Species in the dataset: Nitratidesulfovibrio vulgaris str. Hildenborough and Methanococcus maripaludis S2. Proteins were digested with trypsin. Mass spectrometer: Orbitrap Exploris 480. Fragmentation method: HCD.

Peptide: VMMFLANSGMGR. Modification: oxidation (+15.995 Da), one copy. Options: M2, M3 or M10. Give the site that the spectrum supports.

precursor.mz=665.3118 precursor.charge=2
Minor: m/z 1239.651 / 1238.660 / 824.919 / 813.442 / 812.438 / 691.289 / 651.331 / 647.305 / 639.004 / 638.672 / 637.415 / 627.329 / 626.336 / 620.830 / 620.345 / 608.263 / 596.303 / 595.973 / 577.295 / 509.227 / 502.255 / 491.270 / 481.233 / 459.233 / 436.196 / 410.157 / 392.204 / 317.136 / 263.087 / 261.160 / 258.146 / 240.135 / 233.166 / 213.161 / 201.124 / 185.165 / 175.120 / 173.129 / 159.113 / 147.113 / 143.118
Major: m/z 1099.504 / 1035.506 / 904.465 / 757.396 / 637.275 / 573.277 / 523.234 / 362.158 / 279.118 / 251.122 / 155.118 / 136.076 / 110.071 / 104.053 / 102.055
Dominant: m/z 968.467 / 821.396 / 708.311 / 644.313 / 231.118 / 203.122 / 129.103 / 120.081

The modification is on M10: VMMFLANSGM(+15.99)GR. For y7 at 708.311, y8 at 821.396 and y9 at 968.467, M10 gives a match and placement on M3 gives none. b2 at 231.118, y7 at 708.311 and y8 at 821.396 can be matched with the modification on M10, but not with it on M2.

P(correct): 0.99
Annotation: 104.053 is immonium M | 120.081 is immonium F | 175.120 is y1 | 203.122 is a2 | 231.118 is b2 | 233.166 is internal FL-CO | 251.122 is internal MF-CO | 261.160 is internal FL | 279.118 is internal MF | 362.158 is b3 | 392.204 is internal MFL | 410.157 is internal MMF | 436.196 is y4 | 459.233 is y5-CH4SO | 481.233 is a4 | 509.227 is b4 | 523.234 is y5 | 573.277 is y6-CH4SO | 637.275 is y6 | 644.313 is y7-CH4SO | 691.289 is y7-NH3 | 708.311 is y7 | 757.396 is y8-CH4SO | 821.396 is y8 | 904.465 is y9-CH4SO | 968.467 is y9 | 1035.506 is y10-CH4SO | 1099.504 is y10